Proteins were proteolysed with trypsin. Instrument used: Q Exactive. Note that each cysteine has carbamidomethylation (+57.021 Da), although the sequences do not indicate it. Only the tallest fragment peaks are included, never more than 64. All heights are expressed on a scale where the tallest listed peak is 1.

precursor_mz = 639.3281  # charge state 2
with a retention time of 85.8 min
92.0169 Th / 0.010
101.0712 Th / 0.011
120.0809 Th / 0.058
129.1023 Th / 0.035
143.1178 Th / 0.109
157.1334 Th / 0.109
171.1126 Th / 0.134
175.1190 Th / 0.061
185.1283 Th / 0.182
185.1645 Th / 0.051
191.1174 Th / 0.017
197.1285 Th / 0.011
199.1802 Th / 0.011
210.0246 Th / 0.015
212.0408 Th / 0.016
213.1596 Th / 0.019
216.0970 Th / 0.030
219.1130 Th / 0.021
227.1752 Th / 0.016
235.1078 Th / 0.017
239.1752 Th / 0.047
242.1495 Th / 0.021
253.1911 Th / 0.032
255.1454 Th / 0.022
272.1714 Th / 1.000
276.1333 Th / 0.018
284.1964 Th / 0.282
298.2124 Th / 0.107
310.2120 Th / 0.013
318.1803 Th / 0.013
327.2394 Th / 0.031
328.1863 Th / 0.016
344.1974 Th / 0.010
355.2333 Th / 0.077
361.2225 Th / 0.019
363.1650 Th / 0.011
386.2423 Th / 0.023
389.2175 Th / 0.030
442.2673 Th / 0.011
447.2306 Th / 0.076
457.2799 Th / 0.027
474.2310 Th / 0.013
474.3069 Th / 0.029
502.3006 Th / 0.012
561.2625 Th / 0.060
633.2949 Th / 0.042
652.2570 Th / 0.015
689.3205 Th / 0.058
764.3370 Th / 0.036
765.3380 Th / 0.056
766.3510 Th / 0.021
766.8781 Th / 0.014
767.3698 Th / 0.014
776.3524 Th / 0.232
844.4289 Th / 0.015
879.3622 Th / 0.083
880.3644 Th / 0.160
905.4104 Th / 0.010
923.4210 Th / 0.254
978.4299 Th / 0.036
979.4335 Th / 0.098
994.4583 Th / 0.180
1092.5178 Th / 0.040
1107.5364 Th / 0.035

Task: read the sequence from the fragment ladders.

The 2+ precursor ion, m/z 639.3281, has neutral mass 1276.642 Da.

y ions in order from the C-terminus, measured from water plus a proton (19.018):
y1 175.1190: +156.1012 = R
y2 272.1714: +97.0524 = P
y4 474.2310: +202.0596 = possibly A + M, or D + S
y5 561.2625: +87.0315 = S
y6 689.3205: +128.0580 = Q
y7 776.3524: +87.0319 = S
y8 923.4210: +147.0686 = F
y9 994.4583: +71.0373 = A
y10 1107.5364: +113.0781 = L/I
Interval from the last y ion to the full peptide (MH+): 170.11 = possibly A + V, or G + L/I

b series, read from the N-terminus, starting from a proton (1.007):
b2 171.1126: +170.1053 = possibly A + V, or G + L/I
b3 284.1964: +113.0838 = L/I
b4 355.2333: +71.0369 = A
b5 502.3006: +147.0673 = F

Result: {170.1053}LAFSQS{202.0596}PR, incomplete where a mass is shown. L = Leu or Ile.

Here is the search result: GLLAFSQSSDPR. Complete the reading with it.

Gap 170.1053 -> GL (170.106)
Gap 202.0596 -> SD (202.059)
Its calculated mass is 1276.641 Da, and the precursor gives 1276.642.

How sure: almost certain, 99%
Identified fragments:
101.0712,immonium Q
120.0809,immonium F
143.1178,a2
157.1334,internal LA-CO
171.1126,b2
175.1190,y1
185.1283,internal LA
191.1174,internal AF-CO
199.1802,internal LL-CO
216.0970,internal SQ
219.1130,internal AF
227.1752,internal LL
235.1078,internal FS
255.1454,y2-NH3
272.1714,y2
284.1964,b3
298.2124,internal LLA
327.2394,a4
355.2333,b4
363.1650,internal FSQ
474.2310,y4
474.3069,a5
502.3006,b5
561.2625,y5
689.3205,y6
776.3524,y7
905.4104,y8-H2O
923.4210,y8
994.4583,y9
1107.5364,y10